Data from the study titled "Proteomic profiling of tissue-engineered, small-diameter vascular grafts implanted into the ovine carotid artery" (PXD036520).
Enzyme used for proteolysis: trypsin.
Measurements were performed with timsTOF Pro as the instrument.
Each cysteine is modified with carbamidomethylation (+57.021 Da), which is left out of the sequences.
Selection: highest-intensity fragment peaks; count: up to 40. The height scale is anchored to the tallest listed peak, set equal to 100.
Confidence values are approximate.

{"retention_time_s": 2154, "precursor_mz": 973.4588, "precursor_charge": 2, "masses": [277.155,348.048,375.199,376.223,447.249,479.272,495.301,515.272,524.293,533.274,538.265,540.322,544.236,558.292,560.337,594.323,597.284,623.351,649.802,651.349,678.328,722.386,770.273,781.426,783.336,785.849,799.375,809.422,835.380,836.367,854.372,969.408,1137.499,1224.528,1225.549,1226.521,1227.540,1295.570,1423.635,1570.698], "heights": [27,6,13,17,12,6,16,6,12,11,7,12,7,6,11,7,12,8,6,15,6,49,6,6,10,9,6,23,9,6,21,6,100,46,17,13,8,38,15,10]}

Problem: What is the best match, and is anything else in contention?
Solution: LYVFQASPADAGEYVCR
Confidence: confident

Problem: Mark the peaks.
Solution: 1137.499: y10+, 722.386: b6+, 1224.528: y11+, 1295.570: y12+, 277.155: b2+, 809.422: b7+, 854.372: y7+, 376.223: b3+, 651.349: b5+, 1423.635: y13+, 375.199: VFQ internal, 597.284: y4+, 783.336: y6+, 1570.698: y14+, 785.849: y14++, 835.380: y15++, 623.351: a5+, 538.265: YVFQ internal, 969.408: y8+, 836.367: y7-H2O+, 781.426: a7+

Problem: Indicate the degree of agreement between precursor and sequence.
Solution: The error is -0.5 ppm relative to the theoretical m/z of 973.4593.

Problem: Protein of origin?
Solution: Heparan sulfate proteoglycan 2 (HSPG2, A0AC11C1J8), residues 2324 to 2340; number of other genes with the same peptide: 1.

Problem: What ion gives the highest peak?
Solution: m/z 1137.499 is y10+: the last 10 residues (PADAGEYVCR), charge 1+.

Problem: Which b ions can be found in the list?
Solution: b2, b3, b5, b6 and b7.